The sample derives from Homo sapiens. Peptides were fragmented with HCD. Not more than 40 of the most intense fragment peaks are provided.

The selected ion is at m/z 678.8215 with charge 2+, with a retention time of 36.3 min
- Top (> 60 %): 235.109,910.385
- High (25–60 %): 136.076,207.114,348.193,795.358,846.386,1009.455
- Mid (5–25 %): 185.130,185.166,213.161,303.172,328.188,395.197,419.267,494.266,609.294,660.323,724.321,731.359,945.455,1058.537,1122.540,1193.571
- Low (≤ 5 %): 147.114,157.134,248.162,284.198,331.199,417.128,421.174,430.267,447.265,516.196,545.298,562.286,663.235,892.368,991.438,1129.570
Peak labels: 147.114 (y1 +K) | 248.162 (y2 +T) | 395.197 (y3 +M(ox)) | 494.266 (y4 +V) | 609.294 (y5 +D) | 724.321 (y6 +D) | 795.358 (y7 +A) | 910.385 (y8 +D) | 1009.455 (y9 +V) | 1122.540 (y10 +L) | 1193.571 (y11 +A) | 235.109 (b2 +YA) | 348.193 (b3 +L) | 447.265 (b4 +V) | 562.286 (b5 +D) | 331.199 (y3-CH4SO) | 430.267 (y4-CH4SO) | 545.298 (y5-CH4SO) | 660.323 (y6-CH4SO) | 731.359 (y7-CH4SO) | 846.386 (y8-CH4SO) | 892.368 (y8-H2O) | 945.455 (y9-CH4SO) | 991.438 (y9-H2O) | 1058.537 (y10-CH4SO) | 207.114 (a2) | 419.267 (a4) | 157.134 (internal AL-CO) | 185.130 (internal AL) | 185.166 (internal LV-CO) | 213.161 (internal LV) | 284.198 (internal ALV) | 328.188 (internal LVD) | 417.128 (internal DADD) | 136.076 (immonium Y)
Peptide matches:
  YALVDADDVM(ox)TK, probability 0.99
Monoisotopic mass: 1355.6279 Da; Precursor mass error: +0.4 ppm; Matched intensity: 97%; Cleavages seen: 11 of 11; Organism: Homo sapiens